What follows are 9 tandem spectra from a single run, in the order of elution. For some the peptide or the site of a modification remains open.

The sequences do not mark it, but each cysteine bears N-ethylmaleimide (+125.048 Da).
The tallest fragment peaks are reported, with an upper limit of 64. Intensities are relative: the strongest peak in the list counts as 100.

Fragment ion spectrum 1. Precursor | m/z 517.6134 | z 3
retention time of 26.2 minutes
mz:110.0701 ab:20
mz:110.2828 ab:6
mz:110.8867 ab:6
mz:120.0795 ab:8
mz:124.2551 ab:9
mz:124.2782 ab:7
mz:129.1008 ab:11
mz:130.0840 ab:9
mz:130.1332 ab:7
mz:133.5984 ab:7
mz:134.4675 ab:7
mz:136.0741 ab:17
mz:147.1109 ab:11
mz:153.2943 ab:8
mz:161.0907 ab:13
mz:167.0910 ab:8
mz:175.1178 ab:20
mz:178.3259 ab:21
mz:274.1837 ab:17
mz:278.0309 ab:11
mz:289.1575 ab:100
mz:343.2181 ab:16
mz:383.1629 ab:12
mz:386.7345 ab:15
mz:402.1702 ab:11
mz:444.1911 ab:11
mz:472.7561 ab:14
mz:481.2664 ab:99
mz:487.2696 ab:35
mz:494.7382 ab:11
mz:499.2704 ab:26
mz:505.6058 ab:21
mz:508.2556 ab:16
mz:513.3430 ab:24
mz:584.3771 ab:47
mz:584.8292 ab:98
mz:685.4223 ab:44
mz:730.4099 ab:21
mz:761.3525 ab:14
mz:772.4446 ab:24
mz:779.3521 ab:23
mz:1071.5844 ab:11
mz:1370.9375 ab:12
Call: STGHPPTTSTAIRPK
Probability: 90%
Alternative assignments: none in contention
Fragment assignments:
147.1109 y1
513.3430 y4
584.3771 y5
685.4223 y6
343.2181 y6++
772.4446 y7
386.7345 y7++
1071.5844 y10
584.8292 y11++
383.1629 b4
779.3521 b8
129.1008 y1-H2O
130.0840 y1-NH3
761.3525 b8-H2O
161.0907 a2
110.0701 imm. H

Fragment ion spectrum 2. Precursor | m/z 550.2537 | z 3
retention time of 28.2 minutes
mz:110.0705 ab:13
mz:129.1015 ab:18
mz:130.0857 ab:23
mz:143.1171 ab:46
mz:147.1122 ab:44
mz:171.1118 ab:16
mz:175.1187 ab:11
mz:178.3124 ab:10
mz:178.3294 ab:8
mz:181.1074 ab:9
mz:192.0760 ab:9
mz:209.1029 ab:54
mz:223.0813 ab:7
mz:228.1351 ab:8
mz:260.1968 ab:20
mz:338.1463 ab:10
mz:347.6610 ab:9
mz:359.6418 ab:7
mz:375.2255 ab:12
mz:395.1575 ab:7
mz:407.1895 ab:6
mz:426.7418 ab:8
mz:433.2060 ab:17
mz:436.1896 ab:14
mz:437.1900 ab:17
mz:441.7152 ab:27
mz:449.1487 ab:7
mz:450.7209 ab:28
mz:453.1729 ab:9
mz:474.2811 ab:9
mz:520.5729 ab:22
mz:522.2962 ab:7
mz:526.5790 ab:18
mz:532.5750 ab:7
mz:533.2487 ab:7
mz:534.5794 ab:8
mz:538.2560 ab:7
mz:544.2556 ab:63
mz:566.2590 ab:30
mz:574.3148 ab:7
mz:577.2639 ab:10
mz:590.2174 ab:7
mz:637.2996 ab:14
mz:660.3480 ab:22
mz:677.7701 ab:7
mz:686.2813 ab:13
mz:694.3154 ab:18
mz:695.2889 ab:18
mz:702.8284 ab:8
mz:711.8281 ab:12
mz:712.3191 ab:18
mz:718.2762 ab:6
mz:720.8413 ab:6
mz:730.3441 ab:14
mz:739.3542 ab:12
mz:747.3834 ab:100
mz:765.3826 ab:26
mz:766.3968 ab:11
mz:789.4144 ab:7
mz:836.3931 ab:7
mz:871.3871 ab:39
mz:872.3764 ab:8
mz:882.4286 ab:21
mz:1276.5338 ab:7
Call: AHEDIQAASQAQDIK, carrying an aluminium ion in place of three protons (+23.958 Da) at an undetermined site
Probability: 90%
Alternative assignments: none in contention
Fragment assignments:
147.1122 y1
260.1968 y2
375.2255 y3
574.3148 y5
789.4144 y7
720.8413 y13++
526.5790 y14+++
209.1029 b2
338.1463 b3
590.2174 b5
718.2762 b6
359.6418 b6++
395.1575 b7++
695.2889 b13++
129.1015 y1-H2O
130.0857 y1-NH3
711.8281 y13-H2O++
712.3191 y13-NH3++
686.2813 b13-H2O++
181.1074 a2
544.2556 precursor-H2O+++
110.0705 imm. H

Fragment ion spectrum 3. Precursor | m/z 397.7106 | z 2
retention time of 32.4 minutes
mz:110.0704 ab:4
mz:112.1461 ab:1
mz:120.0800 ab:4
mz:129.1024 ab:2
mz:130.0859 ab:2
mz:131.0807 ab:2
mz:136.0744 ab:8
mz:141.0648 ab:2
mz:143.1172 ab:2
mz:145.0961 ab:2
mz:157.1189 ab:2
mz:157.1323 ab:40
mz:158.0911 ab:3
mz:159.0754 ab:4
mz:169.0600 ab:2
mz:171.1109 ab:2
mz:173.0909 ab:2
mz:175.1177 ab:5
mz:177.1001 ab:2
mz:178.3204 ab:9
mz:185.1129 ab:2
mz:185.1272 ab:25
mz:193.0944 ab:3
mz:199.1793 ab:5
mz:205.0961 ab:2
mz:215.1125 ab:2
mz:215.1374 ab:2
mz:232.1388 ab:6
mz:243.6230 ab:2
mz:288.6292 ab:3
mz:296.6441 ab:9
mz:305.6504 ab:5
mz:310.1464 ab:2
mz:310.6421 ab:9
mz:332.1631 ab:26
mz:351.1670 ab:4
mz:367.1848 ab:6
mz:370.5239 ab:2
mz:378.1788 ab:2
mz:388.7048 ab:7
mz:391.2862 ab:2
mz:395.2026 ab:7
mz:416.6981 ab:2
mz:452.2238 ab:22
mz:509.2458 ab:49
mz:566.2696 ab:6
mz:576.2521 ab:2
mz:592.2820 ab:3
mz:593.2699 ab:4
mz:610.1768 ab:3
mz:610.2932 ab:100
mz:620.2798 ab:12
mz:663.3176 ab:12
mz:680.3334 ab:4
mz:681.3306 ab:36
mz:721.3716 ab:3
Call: LATGGYGR
Probability: 99%
Alternative assignments: none in contention
Fragment assignments:
175.1177 y1
232.1388 y2
395.2026 y3
452.2238 y4
509.2458 y5
610.2932 y6
305.6504 y6++
681.3306 y7
185.1272 b2
158.0911 y1-NH3
215.1125 y2-NH3
378.1788 y3-NH3
592.2820 y6-H2O
593.2699 y6-NH3
296.6441 y6-H2O++
663.3176 y7-H2O
332.1631 y7-H2O++
157.1323 a2
388.7048 precursor-H2O++
131.0807 int(TG-CO)
141.0648 int(TG-H2O)
145.0961 int(AT-CO)
159.0754 int(TG)
173.0909 int(AT)
136.0744 imm. Y

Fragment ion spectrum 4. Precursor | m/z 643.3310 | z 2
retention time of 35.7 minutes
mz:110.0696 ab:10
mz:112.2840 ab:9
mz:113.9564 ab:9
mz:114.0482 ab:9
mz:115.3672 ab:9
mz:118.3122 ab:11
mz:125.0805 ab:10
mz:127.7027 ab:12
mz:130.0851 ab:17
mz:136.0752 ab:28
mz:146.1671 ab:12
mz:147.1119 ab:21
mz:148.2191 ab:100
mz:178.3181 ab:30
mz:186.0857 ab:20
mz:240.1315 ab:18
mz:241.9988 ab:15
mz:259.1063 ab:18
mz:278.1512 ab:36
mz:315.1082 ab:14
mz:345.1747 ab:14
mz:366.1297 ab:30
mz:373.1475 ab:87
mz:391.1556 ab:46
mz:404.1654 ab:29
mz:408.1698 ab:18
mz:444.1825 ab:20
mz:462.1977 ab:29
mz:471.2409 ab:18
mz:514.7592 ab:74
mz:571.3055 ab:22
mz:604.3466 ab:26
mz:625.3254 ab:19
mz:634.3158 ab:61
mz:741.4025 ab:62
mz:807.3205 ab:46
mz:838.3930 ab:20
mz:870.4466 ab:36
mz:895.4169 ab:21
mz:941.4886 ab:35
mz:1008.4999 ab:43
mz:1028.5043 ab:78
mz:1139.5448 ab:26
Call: GSISAEHGVGIMK
Probability: 99%
Alternative assignments: none in contention
Fragment assignments:
147.1119 y1
278.1512 y2
604.3466 y6
741.4025 y7
870.4466 y8
941.4886 y9
471.2409 y9++
1028.5043 y10
514.7592 y10++
571.3055 y11++
345.1747 b4
838.3930 b9
895.4169 b10
1008.4999 b11
1139.5448 b12
130.0851 y1-NH3
240.1315 b3-H2O
634.3158 precursor-H2O++
110.0696 imm. H

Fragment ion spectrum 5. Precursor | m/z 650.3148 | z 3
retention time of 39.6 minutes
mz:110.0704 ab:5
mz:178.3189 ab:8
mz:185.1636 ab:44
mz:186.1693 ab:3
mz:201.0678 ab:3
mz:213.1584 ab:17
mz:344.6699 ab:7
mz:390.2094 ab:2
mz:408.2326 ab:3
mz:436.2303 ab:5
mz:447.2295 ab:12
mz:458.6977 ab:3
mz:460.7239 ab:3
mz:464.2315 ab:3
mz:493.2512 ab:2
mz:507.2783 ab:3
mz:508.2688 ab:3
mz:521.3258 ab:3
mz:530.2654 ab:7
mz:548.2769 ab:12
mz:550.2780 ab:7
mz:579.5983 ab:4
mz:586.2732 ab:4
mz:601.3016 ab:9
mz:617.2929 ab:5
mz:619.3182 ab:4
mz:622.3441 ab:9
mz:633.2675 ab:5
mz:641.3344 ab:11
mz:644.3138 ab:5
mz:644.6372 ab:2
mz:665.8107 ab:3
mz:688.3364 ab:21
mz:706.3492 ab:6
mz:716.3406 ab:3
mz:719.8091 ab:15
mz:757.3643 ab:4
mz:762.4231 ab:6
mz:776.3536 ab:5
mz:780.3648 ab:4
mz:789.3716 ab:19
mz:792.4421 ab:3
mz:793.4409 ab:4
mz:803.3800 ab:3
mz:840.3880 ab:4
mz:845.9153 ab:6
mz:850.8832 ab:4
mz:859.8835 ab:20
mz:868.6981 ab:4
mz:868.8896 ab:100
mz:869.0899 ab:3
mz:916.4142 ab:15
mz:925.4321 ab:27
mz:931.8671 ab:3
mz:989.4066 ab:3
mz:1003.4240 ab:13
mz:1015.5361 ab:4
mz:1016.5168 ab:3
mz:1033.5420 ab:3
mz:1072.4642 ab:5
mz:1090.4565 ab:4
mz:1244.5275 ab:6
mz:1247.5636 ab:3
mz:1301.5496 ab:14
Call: VLGQLHGGPSSCS(-18.01)ATGTNR
Probability: 75%
Alternative assignments: VLGQLHGGPSS(-18.01)CSATGTNR (confidence 10%)
Fragment assignments (top candidate):
390.2094 y3
447.2295 y4
548.2769 y5
619.3182 y6
688.3364 y7
344.6699 y7++
458.6977 y8++
1003.4240 y9
1090.4565 y10
1244.5275 y12
1301.5496 y13
719.8091 y14++
776.3536 y15++
840.3880 y16++
868.8896 y17++
579.5983 y17+++
925.4321 y18++
617.2929 y18+++
213.1584 b2
762.4231 b8
1033.5420 b11
665.8107 b13++
780.3648 b16++
530.2654 y5-H2O
601.3016 y6-H2O
859.8835 y17-H2O++
1015.5361 b11-H2O
1016.5168 b11-NH3
508.2688 b11-H2O++
185.1636 a2
644.3138 precursor-H2O+++
644.6372 precursor-NH3+++
436.2303 int(GQLH)
110.0704 imm. H
186.1693 a2 13C

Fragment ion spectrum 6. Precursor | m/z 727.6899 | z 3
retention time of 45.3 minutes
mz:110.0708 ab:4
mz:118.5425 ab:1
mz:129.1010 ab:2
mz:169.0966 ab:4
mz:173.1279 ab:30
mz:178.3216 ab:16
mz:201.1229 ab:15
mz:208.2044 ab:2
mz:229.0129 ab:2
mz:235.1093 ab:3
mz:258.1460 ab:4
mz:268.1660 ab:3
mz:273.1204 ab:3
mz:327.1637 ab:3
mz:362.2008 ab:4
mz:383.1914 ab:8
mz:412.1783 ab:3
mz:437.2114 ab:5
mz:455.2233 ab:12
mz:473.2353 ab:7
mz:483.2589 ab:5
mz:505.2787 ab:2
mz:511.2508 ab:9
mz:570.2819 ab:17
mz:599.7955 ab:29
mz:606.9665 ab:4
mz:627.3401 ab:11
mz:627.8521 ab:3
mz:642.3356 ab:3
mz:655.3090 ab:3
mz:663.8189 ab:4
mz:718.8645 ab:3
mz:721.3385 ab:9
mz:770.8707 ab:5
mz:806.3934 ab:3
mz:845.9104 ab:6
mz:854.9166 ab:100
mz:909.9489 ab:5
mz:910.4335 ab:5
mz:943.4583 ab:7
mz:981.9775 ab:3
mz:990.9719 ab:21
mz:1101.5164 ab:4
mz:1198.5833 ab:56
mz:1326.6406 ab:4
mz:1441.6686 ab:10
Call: TVGSQPAVDGAPSADSVHGFGPK
Probability: 99%
Alternative assignments: none in contention
Fragment assignments:
505.2787 y5
642.3356 y6
943.4583 y9
1198.5833 y12
599.7955 y12++
1326.6406 y14
663.8189 y14++
1441.6686 y15
721.3385 y15++
770.8707 y16++
806.3934 y17++
854.9166 y18++
990.9719 y21++
201.1229 b2
258.1460 b3
473.2353 b5
570.2819 b6
129.1010 y1-H2O
655.3090 y14-NH3++
845.9104 y18-H2O++
909.9489 y19-H2O++
910.4335 y19-NH3++
327.1637 b4-H2O
455.2233 b5-H2O
173.1279 a2
169.0966 int(PA)
268.1660 int(PAV)
273.1204 int(GSQ)
383.1914 int(PAVD)
511.2508 int(PAVDGA)
110.0708 imm. H

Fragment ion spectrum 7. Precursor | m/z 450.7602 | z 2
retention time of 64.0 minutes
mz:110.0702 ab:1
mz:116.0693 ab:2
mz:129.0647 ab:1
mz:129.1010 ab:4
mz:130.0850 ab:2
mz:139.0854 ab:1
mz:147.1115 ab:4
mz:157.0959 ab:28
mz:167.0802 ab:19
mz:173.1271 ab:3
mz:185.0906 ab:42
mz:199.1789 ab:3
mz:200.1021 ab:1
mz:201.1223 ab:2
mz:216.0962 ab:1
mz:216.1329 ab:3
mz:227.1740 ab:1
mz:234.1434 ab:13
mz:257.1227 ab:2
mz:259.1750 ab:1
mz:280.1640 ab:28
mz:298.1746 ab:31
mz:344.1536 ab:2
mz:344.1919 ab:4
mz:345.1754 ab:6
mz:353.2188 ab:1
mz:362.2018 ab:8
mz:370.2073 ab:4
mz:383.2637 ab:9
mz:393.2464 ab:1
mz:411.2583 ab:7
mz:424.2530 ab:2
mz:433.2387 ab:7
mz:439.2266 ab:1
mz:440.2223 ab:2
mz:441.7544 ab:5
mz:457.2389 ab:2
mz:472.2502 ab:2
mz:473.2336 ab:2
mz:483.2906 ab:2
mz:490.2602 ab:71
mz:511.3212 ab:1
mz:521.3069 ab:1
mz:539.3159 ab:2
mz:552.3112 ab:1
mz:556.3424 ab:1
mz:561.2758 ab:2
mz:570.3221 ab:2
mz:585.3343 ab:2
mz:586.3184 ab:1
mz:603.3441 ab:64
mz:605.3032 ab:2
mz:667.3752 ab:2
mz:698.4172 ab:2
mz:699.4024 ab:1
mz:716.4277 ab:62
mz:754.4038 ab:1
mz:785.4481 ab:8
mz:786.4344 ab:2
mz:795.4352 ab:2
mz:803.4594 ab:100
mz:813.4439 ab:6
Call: PSLLGAQSK
Probability: 99%
Alternative assignments: none in contention
Fragment assignments:
147.1115 y1
234.1434 y2
362.2018 y3
433.2387 y4
490.2602 y5
603.3441 y6
716.4277 y7
803.4594 y8
185.0906 b2
298.1746 b3
411.2583 b4
539.3159 b6
667.3752 b7
754.4038 b8
129.1010 y1-H2O
130.0850 y1-NH3
216.1329 y2-H2O
344.1919 y3-H2O
345.1754 y3-NH3
472.2502 y5-H2O
473.2336 y5-NH3
585.3343 y6-H2O
586.3184 y6-NH3
698.4172 y7-H2O
699.4024 y7-NH3
785.4481 y8-H2O
786.4344 y8-NH3
167.0802 b2-H2O
280.1640 b3-H2O
393.2464 b4-H2O
521.3069 b6-H2O
157.0959 a2
383.2637 a4
511.3212 a6
441.7544 precursor-H2O++
129.0647 int(GA)
173.1271 int(SL-CO)
199.1789 int(LL-CO)
200.1021 int(AQ)
201.1223 int(SL)
216.0962 int(QS)
227.1740 int(LL)
257.1227 int(GAQ)
344.1536 int(GAQS)
370.2073 int(LGAQ)

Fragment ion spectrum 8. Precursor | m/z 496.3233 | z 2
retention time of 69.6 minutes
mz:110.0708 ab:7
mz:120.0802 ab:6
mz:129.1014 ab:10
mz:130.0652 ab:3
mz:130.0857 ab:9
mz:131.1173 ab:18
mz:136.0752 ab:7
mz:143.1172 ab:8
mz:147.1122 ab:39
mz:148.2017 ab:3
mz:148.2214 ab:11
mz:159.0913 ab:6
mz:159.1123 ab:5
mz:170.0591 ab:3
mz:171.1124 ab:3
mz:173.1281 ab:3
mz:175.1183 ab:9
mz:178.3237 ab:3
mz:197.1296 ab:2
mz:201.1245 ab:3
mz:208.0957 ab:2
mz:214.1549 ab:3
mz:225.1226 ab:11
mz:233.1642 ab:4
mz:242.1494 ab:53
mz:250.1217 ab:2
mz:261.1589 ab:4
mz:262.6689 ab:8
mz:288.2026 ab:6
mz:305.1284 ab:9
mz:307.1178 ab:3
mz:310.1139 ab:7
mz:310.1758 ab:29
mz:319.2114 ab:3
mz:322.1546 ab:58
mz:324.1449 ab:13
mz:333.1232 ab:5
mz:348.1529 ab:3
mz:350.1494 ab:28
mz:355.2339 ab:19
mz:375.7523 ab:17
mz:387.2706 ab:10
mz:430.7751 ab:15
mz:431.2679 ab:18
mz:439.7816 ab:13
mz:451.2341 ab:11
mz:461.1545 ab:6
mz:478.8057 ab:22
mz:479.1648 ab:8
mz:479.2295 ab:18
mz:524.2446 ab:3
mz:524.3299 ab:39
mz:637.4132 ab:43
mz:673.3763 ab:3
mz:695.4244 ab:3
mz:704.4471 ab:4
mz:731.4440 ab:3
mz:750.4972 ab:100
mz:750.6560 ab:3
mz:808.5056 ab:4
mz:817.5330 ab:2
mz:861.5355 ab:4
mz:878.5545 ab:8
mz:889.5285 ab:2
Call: LQLLHVLR
Probability: 99%
Alternative assignments: none in contention
Fragment assignments:
175.1183 y1
288.2026 y2
387.2706 y3
524.3299 y4
262.6689 y4++
637.4132 y5
319.2114 y5++
750.4972 y6
375.7523 y6++
878.5545 y7
439.7816 y7++
242.1494 b2
355.2339 b3
704.4471 b6
817.5330 b7
861.5355 y7-NH3
431.2679 y7-NH3++
225.1226 b2-NH3
214.1549 a2
110.0708 imm. H

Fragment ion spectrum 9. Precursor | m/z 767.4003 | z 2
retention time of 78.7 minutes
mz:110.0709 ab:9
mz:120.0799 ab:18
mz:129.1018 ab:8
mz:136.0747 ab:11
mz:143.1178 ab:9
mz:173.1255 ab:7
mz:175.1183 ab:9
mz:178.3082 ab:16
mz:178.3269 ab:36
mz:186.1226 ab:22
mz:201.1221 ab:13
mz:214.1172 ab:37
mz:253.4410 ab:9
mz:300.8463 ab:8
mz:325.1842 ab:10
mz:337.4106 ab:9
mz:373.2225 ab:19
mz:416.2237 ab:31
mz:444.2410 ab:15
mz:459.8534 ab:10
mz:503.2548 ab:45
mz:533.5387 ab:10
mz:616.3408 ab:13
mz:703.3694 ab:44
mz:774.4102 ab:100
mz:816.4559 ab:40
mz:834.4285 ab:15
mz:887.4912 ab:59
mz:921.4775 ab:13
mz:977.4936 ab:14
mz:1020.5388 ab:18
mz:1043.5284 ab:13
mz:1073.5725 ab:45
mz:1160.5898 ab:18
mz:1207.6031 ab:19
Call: GLTTSWLASLSPGSR at M+1
Probability: 90%
Alternative assignments: none in contention
Fragment assignments:
175.1183 y1
416.2237 y4
503.2548 y5
616.3408 y6
703.3694 y7
774.4102 y8
887.4912 y9
1073.5725 y10
1160.5898 y11
143.1178 a2
201.1221 int(SL)

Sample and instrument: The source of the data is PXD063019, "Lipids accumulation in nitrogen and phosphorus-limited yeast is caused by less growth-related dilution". Species in the dataset: Yarrowia lipolytica and Rhodotorula toruloides. Sample conditions: strain: IFO0880; material: cells; method: label-free data-dependent acquisition, Orbitrap Fusion Lumos. Digestion protease: trypsin. Method used for fragmentation: HCD.